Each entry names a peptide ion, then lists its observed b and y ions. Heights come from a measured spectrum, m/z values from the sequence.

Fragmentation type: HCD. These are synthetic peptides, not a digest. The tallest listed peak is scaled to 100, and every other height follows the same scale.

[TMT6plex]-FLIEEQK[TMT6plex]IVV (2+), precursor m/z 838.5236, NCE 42
377.239 100 b1
490.323 80 b2
603.407 35 b3
673.908 48 b7^2+
687.497 14 y4
730.450 14 b8^2+
732.449 36 b4
779.984 3 b9^2+
815.555 9 y5
861.492 29 b5
944.598 8 y6
989.551 20 b6
1073.640 8 y7
1186.724 3 y8
1299.808 5 y9

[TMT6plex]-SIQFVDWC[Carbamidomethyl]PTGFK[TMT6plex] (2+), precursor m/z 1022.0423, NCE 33
317.202 33 b1
376.276 38 y1
430.286 42 b2
558.345 50 b3
580.366 36 y3
705.413 53 b4
778.466 100 y5
804.482 33 b5
919.509 98 b6
938.497 45 y6
1124.576 66 y7
1239.603 36 y8
1265.619 48 b8
1338.671 24 y9
1485.740 16 y10

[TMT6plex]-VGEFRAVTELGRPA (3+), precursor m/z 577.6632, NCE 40
172.108 11 y3^2+
187.108 100 y2
329.239 20 b1
343.209 4 y3
386.260 20 b2
400.230 16 y4
409.740 29 b5^2+
445.258 8 b6^2+
494.793 4 b7^2+
513.314 40 y5
515.303 95 b3
535.309 5 y10^2+
545.316 10 b8^2+
608.844 65 y11^2+
609.838 63 b9^2+
642.357 16 y6
662.371 13 b4
666.380 14 b10^2+
673.365 7 y12^2+
694.890 29 b11^2+
701.875 14 y13^2+
743.405 52 y7
842.473 21 y8
913.510 24 y9
1388.774 3 b11

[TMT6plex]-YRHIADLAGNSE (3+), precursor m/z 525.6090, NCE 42
148.060 11 y1
235.092 6 y2
343.700 3 b3^2+
400.242 3 b4^2+
435.761 4 b5^2+
493.274 100 b6^2+
549.335 5 b2
549.817 16 b7^2+
585.335 9 b8^2+
613.846 9 b9^2+
670.867 6 b10^2+
686.394 1 b3
985.542 5 b6

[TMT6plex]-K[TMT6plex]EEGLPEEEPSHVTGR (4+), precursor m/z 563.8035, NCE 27
175.119 2 y1
232.140 2 y2
285.161 18 y5^2+
328.677 4 y6^2+
333.188 13 y3
358.739 2 b2^2+
377.204 74 y7^2+
423.260 3 b3^2+
432.257 19 y4
441.725 21 y8^2+
451.771 2 b4^2+
506.246 6 y9^2+
508.313 39 b5^2+
556.839 1 b6^2+
569.315 12 y5
607.653 11 b12^3+
619.294 8 y11^2+
621.361 41 b7^2+
640.675 6 b13^3+
656.347 12 y6
674.358 2 b14^3+
685.882 83 b8^2+
693.365 2 b15^3+
704.347 1 y13^2+
750.403 100 b9^2+
753.400 33 y7
798.930 2 b10^2+
842.446 14 b11^2+
882.443 2 y8
1011.485 1 y9
1015.619 3 b5

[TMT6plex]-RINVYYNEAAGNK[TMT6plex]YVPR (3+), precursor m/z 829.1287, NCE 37
175.119 59 y1
186.124 7 y3^2+
272.172 100 y2
307.203 14 b3^2+
356.737 20 b4^2+
371.240 18 y3
386.271 55 b1
438.269 54 b5^2+
446.284 14 y5^2+
499.355 7 b2
503.306 13 y6^2+
519.800 32 b6^2+
531.817 20 y7^2+
534.303 20 y4
567.335 21 y8^2+
576.822 71 b7^2+
602.854 62 y9^2+
613.398 18 b3
641.343 94 b8^2+
676.862 48 b9^2+
712.380 11 b10^2+
712.467 12 b4
724.396 6 y11^2+
740.891 11 b11^2+
797.912 9 b12^2+
805.928 8 y12^2+
875.530 22 b5
887.460 9 y13^2+
936.994 5 y14^2+
976.541 16 b13^2+
994.015 12 y15^2+
1005.604 8 y6
1038.593 9 b6
1050.557 19 y16^2+
1058.073 20 b14^2+
1062.626 25 y7
1107.607 9 b15^2+
1133.663 28 y8
1152.636 8 b7
1156.134 35 b16^2+
1204.700 20 y9
1281.679 14 b8
1447.786 6 y11

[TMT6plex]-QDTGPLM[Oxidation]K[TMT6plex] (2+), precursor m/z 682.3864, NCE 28
358.229 36 b1
376.276 22 y1
446.262 5 y6^2+
473.256 100 b2
523.311 9 y2
574.303 21 b3
631.325 20 b4
733.448 13 y4
790.469 15 y5
841.462 10 b6
891.517 43 y6
1006.544 19 y7

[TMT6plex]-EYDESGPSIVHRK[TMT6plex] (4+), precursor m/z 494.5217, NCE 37
335.222 4 y3^2+
355.896 30 y7^3+
359.213 18 b1
374.903 3 y8^3+
376.276 27 y1
384.756 15 y4^2+
441.298 19 y5^2+
484.814 59 y6^2+
522.276 24 b2
533.340 100 y7^2+
561.851 63 y8^2+
605.367 54 y9^2+
637.303 80 b3
669.888 4 y10^2+
766.346 30 b4
853.378 6 b5
910.399 7 b6

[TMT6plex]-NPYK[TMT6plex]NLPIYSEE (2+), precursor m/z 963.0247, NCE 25
277.103 3 y2
344.213 61 b1
364.135 3 y3
441.266 2 b2
527.198 11 y4
594.861 76 b6^2+
604.329 6 b3
643.387 11 b7^2+
699.929 100 b8^2+
737.335 55 y6
781.461 92 b9^2+
791.422 9 y11^2+
824.977 39 b10^2+
850.419 7 y7
889.498 74 b11^2+
964.462 28 y8
1075.630 10 b5
1188.714 31 b6
1581.836 4 y11

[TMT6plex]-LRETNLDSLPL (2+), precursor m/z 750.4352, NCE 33
229.155 100 y2
342.239 3 y3
422.248 1 b5^2+
478.790 2 b6^2+
536.303 38 b7^2+
579.312 2 y10^2+
579.819 50 b8^2+
636.361 41 b9^2+
684.888 6 b10^2+
1071.600 8 b7
1158.632 12 b8
1271.716 22 b9